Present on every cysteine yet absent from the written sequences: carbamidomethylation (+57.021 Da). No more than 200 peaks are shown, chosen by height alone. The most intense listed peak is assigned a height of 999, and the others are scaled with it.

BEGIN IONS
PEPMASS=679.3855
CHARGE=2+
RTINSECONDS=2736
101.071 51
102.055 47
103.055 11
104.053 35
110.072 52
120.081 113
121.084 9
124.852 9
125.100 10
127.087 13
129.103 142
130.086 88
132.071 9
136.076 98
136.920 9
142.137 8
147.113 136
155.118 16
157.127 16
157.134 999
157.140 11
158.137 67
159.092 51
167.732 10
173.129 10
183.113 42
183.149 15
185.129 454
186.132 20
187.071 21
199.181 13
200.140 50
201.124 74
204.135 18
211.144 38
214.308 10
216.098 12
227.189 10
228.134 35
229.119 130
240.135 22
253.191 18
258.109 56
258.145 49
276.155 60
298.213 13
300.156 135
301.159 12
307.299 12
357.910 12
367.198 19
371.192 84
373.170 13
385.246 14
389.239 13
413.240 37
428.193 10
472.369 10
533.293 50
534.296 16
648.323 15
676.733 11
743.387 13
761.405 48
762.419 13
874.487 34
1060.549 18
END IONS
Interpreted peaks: {"102.06": "imm. E", "129.10": "y1-H2O", "130.09": "y1-NH3", "147.11": "y1", "157.13": "a2", "158.14": "a2 isotope", "173.13": "int(SI-CO)", "183.11": "int(SI-H2O)", "185.13": "b2", "186.13": "b2 isotope", "187.07": "int(DA)", "201.12": "int(SI)", "229.12": "int(ID)", "258.15": "y2-H2O", "276.16": "y2", "298.21": "b3", "300.16": "int(IDA)", "301.16": "int(IDA) isotope", "373.17": "int(LDGS)", "385.25": "a4", "389.24": "y3", "413.24": "b4", "533.29": "y5", "534.30": "y5 isotope", "648.32": "y6", "743.39": "y7-H2O", "761.41": "y7", "874.49": "y8", "1060.55": "y10"}
Matches:
1. AIIDAILDGSIEK (secure)
Modified residues: none
Molecular formula: C60H104N14O21
Precursor error: +4.7 ppm
Share of listed intensity explained: 73%
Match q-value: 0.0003
Protein: Phosphoenolpyruvate carboxykinase (ATP) (pckA, A0A191W0T9)
Location: 458-470
Precursor neutral mass: 1356.756 Da

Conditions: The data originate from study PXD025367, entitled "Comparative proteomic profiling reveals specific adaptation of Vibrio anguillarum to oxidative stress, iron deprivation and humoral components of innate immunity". The sample was taken from Vibrio anguillarum. enzyme=trypsin. Data were collected with HCD fragmentation on Q Exactive.